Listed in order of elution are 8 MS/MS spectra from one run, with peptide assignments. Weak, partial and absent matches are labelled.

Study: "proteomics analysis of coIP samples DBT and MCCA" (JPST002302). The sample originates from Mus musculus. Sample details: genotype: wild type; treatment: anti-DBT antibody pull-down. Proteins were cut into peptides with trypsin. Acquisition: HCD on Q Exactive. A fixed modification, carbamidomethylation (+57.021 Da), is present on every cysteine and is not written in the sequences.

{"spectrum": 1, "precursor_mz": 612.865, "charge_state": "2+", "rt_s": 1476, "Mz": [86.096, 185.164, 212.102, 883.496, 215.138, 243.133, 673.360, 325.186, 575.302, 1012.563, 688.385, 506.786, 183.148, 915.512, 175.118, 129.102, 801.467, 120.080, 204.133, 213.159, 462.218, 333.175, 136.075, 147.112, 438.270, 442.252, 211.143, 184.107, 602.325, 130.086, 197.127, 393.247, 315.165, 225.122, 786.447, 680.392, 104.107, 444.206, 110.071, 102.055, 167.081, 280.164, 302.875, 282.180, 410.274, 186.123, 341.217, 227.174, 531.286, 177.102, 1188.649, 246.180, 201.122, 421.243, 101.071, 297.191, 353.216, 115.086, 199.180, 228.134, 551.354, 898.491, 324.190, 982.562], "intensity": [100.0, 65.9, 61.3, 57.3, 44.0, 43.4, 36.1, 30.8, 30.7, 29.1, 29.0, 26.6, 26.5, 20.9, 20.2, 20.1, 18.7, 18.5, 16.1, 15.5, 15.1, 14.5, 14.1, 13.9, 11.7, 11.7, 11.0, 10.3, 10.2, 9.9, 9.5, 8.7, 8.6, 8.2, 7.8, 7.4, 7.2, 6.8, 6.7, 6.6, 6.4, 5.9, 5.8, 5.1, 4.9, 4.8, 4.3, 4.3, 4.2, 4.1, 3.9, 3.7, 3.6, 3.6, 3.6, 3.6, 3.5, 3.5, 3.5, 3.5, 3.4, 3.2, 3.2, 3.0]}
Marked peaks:
86.096  imm. L/I
102.055  imm. E
129.102  y1-H2O
130.086  y1-NH3
147.112  y1
184.107  PN-CO internal
185.164  a2
186.123  y2-H2O
197.127  VP internal
199.180  IL-CO internal
204.133  y2
212.102  PN internal
213.159  b2
215.138  LE-CO internal
225.122  LE-H2O internal
227.174  IL internal
228.134  NI internal
243.133  LE internal
315.165  y3-H2O
325.186  PNI internal
333.175  y3
341.217  NIL internal
438.270  PNIL internal
444.206  y4-H2O
462.218  y4
506.786  y9^2
551.354  PNILL internal
575.302  y5
680.392  PNILLE internal
688.385  y6
801.467  y7
898.491  y8-NH3
915.512  y8
1012.563  y9
Candidate sequences:
- IVPNILLEQ[Deamidated]GK, probability 99%
Elemental formula: C56H97N13O17; Calculated mass: 1223.7125 Da; Bonds covered: 9 of 10; Organism: Mus musculus

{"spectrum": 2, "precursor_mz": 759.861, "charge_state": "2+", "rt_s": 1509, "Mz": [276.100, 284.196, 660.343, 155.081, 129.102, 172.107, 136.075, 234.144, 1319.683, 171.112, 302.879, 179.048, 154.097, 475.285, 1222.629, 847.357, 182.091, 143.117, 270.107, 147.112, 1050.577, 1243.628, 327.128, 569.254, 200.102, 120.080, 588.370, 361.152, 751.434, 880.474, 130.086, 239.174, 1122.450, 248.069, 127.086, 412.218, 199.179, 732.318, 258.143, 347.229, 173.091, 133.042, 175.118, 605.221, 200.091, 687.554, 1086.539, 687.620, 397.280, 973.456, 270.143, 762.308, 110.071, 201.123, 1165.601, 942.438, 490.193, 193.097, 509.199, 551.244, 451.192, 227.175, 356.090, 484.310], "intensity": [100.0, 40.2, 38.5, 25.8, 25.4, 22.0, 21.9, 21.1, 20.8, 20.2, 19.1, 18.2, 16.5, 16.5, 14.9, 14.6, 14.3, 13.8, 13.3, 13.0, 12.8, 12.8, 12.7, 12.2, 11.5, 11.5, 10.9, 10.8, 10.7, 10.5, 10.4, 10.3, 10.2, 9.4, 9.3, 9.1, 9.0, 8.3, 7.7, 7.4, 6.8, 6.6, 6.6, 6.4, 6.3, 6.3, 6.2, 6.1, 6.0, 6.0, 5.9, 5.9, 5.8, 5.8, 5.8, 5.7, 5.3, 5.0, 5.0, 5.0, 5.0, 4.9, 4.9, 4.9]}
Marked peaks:
133.042  imm. C(cam)
143.117  a2
171.112  b2
179.048  y1
276.100  y2
284.196  b3
361.152  LSC internal
397.280  b4
484.310  b5
490.193  SCIE internal
762.308  y6
1122.450  y9
1243.628  b11
Candidate sequences:
- GLLLSCIEDKNPC, probability 90%
Elemental formula: C63H107N17O22S2; Calculated mass: 1517.7218 Da; Bonds covered: 7 of 12; Organism: Mus musculus

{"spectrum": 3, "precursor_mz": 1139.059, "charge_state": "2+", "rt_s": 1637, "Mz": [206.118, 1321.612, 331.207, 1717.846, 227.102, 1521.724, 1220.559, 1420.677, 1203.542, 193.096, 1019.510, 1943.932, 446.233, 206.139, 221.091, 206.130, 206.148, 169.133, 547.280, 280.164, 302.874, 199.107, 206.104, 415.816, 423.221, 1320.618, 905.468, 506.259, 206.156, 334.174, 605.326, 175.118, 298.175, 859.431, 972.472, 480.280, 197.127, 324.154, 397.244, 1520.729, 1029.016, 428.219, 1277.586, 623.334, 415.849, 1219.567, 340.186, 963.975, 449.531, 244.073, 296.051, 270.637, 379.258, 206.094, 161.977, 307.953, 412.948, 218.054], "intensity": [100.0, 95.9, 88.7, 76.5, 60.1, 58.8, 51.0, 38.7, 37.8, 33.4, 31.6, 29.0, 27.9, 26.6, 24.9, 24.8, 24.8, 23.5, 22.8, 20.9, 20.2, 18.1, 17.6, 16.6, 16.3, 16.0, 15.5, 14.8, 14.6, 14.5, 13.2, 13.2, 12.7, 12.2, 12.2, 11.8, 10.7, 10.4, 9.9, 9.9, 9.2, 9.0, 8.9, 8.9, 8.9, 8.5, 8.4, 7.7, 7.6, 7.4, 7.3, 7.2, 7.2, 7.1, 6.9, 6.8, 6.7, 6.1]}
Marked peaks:
175.118  y1
193.096  a2
221.091  b2
280.164  PVT-H2O internal
298.175  PVT internal
324.154  PEP internal
331.207  y3
334.174  b3
340.186  LPE internal
423.221  PEPV internal
428.219  y4-NH3
859.431  y16^2
972.472  b9
1029.016  y19^2
1420.677  y13
1521.724  y14
1717.846  y16
1943.932  y18
Candidate sequences:
- GYLPEPVTDTWNSGTLTNGVR, probability 40%
- other, probability 60%

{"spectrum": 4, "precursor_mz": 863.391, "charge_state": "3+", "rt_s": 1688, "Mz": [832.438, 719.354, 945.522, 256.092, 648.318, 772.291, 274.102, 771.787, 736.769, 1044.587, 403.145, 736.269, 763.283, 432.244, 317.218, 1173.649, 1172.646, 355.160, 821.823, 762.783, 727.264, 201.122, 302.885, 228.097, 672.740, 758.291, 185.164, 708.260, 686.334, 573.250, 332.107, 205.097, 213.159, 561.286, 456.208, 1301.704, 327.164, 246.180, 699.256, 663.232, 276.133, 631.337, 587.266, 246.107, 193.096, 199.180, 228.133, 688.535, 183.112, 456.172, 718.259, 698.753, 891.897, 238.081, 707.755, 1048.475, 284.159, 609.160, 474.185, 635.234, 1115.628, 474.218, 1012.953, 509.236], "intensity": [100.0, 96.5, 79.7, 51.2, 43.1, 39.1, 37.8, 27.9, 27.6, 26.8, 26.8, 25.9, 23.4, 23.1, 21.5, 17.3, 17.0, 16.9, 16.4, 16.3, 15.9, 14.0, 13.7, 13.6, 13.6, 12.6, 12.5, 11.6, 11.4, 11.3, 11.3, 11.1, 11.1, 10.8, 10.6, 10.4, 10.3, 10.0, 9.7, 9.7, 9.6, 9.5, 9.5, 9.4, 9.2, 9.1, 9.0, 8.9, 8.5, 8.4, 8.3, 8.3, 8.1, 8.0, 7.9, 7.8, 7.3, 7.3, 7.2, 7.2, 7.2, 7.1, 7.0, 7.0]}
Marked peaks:
332.107  b3
648.318  y11^2
Candidate sequences:
- ESDVVDVMEKCDDGWFVGTSRR isolated at M+1, probability 40%
- CSLCNYSCNQSMNLKRHM[Oxidation]LR, probability 15%
- other, probability 45%

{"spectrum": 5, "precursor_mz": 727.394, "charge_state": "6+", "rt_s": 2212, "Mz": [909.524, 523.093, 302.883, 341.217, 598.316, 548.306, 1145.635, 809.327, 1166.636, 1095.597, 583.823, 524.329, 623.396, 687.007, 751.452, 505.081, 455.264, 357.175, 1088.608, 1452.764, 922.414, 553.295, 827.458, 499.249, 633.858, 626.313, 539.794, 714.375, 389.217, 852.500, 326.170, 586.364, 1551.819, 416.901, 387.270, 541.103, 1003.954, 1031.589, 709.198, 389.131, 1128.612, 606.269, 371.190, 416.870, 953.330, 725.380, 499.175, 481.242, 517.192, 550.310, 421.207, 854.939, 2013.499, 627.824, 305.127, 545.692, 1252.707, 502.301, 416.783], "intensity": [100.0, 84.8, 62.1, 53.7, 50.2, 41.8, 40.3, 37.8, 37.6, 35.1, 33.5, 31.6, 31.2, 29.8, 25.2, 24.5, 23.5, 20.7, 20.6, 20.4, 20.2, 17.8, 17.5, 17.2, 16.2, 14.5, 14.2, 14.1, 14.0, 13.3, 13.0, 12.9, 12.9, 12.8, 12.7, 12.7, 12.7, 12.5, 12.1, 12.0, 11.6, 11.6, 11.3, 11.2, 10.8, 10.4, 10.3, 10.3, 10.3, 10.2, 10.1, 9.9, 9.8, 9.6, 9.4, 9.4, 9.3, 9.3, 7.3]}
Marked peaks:
326.170  PVE internal
341.217  VIQ internal
357.175  VEQ internal
371.190  b4
387.270  y3
389.131  EGSD internal
389.217  PYK internal
455.264  y8^2
481.242  b5-H2O
499.249  b5
502.301  PYKI internal
524.329  y4
539.794  y9-NH3^2
548.306  y9^2
583.823  y10^2
598.316  b6
623.396  y5
626.313  PLSQAE internal
714.375  PVEPYK internal
751.452  y6
852.500  y7
909.524  y8
1095.597  y9
1166.636  y10
1452.764  precursor^3
Candidate sequences:
- AAVEQVPVEPYKIPLSQAEVIQEGSDVTLVAWGTQVHVIR isolated at M+3, probability 85%
- other, probability 15%
Elemental formula: C197H315N51O60; Calculated mass: 4355.3165 Da; Bonds covered: 11 of 39; Organism: Mus musculus

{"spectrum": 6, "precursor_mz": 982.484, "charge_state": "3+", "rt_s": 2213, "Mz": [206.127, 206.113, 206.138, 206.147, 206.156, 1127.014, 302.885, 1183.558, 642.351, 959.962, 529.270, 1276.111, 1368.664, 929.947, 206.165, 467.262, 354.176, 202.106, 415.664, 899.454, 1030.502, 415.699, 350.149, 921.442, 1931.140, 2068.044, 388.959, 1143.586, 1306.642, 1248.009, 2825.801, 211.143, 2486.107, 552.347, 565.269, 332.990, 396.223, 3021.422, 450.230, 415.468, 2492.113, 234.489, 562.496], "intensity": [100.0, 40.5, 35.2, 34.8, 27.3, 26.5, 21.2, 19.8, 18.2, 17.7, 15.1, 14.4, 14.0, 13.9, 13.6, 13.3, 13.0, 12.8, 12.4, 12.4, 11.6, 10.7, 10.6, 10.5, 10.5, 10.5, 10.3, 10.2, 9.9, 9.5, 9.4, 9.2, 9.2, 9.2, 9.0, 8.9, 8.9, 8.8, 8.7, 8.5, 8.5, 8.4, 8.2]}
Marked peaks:
211.143  b2
354.176  PANA internal
396.223  b4
450.230  y7^2
467.262  b5
529.270  y4
642.351  y5
899.454  y7
1030.502  b10
1127.014  y18^2
1143.586  y9
1183.558  y19^2
1306.642  y10
Candidate sequences:
- LPANALLGEENKGFYYLMQELPQER with a sodium ion in place of a proton (+21.982 Da) (unlocalised), probability 40%
- other, probability 60%

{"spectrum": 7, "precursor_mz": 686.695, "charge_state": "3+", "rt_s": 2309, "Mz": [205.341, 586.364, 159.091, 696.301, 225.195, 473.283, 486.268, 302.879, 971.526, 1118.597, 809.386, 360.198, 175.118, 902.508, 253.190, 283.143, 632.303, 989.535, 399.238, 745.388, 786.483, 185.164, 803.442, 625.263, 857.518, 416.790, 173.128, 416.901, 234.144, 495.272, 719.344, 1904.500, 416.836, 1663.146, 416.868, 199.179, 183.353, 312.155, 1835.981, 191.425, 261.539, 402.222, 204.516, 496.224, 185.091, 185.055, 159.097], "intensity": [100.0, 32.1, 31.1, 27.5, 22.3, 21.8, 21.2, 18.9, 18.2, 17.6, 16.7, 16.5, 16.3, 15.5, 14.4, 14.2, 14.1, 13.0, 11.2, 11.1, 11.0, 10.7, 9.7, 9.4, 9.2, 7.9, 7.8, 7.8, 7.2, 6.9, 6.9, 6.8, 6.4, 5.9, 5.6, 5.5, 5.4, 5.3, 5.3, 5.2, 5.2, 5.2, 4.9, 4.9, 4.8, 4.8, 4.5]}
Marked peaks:
225.195  a2
253.190  b2
402.222  b7^2
486.268  b9-H2O^2
495.272  b9^2
496.224  y4
625.263  y5
632.303  y6-CH4SO
696.301  y6
745.388  y7-CH4SO
803.442  b7
809.386  y7
902.508  b8
971.526  b9-H2O
989.535  b9
1118.597  b10-H2O
Candidate sequences:
- [Delta:H(2)C(2)]-LLVEHQGVSFLLAEMAM[Oxidation]K, probability 30%
- [Delta:H(2)C(2)]-LLVEHQGVSFLLAEM[Oxidation]AMK, probability 10%
- other, probability 60%

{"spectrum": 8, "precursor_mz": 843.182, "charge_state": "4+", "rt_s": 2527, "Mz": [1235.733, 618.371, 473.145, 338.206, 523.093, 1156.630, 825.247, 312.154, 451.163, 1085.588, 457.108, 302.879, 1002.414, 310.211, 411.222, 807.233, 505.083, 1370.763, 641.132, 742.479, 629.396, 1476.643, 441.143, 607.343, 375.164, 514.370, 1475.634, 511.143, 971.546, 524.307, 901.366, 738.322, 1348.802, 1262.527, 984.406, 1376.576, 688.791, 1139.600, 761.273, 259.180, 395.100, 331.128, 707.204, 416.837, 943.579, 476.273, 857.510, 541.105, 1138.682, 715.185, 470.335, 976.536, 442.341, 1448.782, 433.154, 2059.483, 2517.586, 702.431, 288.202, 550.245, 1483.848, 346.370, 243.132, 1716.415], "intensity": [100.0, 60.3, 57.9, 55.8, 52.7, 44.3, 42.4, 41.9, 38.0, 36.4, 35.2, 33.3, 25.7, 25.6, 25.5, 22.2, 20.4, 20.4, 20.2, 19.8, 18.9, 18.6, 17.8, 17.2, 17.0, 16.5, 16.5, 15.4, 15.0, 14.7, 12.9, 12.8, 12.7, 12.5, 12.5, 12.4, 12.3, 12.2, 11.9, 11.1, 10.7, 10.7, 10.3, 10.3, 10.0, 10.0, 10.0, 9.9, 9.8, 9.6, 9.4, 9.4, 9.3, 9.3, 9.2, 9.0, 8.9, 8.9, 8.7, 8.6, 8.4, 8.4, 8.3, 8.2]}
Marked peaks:
288.202  y2
312.154  VPD internal
375.164  PYN internal
411.222  VPDV internal
514.370  y4
524.307  PDVVI internal
550.245  b10^2
629.396  y5
688.791  b12^2
738.322  b13^2
742.479  y6
857.510  y7
901.366  b8
971.546  y8
984.406  b9-H2O
1002.414  b9
1085.588  y9
1139.600  y10-NH3
1156.630  y10
1262.527  b11
1370.763  y12
1376.576  b12
1475.634  b13
1476.643  b13 iso1
1483.848  y13
Candidate sequences:
- ATM[Oxidation]ESHLDTPYNVPDVVITIANNDIDLIIR isolated at M+1, probability 98%
Elemental formula: C147H238N38O50S; Calculated mass: 3367.6970 Da; Bonds covered: 16 of 29; Organism: Mus musculus